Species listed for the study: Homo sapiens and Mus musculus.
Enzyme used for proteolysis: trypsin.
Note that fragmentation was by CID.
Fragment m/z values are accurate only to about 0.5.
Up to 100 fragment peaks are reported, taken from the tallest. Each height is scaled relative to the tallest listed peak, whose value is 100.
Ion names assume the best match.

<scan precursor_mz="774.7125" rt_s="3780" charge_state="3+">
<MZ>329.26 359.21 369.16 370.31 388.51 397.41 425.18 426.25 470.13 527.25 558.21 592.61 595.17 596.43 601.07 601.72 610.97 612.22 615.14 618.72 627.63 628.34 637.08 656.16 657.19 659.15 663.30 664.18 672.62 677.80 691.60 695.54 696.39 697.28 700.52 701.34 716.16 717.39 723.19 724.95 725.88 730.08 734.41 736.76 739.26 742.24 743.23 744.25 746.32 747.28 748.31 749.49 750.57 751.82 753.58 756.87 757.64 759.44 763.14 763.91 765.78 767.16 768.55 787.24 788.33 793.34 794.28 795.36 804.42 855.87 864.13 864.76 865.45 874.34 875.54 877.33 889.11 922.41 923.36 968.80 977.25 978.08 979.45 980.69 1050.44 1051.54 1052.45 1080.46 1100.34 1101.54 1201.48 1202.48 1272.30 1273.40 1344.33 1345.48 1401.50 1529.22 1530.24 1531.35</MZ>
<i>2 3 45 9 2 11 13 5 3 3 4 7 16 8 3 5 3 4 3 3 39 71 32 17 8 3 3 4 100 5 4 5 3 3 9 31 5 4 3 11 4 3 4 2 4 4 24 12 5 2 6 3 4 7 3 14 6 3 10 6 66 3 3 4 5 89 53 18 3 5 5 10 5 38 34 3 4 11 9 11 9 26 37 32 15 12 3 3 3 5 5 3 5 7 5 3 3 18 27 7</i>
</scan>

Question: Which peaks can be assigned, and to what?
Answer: y3 = 369.16, y5 = 595.17, y7 = 793.34, y7++ = 397.41, y8 = 922.41, y9 = 979.45, y10 = 1050.44, y14++ = 724.95, b1 = 359.21, b3 = 558.21, b5 = 743.23, b6 = 874.34, b9 = 1201.48, b10++ = 637.08, b11++ = 672.62, b12++ = 701.34, b13++ = 765.78, b15++ = 864.76, b17++ = 977.25, b2-NH3 = 470.13, b10-H2O++ = 627.63, y3 M+1 = 370.31, b5 M+1 = 744.25, y7 M+1 = 794.28, y10 M+1 = 1051.54, b9 M+1 = 1202.48

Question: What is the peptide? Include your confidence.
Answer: [TMT6plex]-EQAGQMPETAAGEPTPEPPR, probability 0.99

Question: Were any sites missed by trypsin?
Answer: None.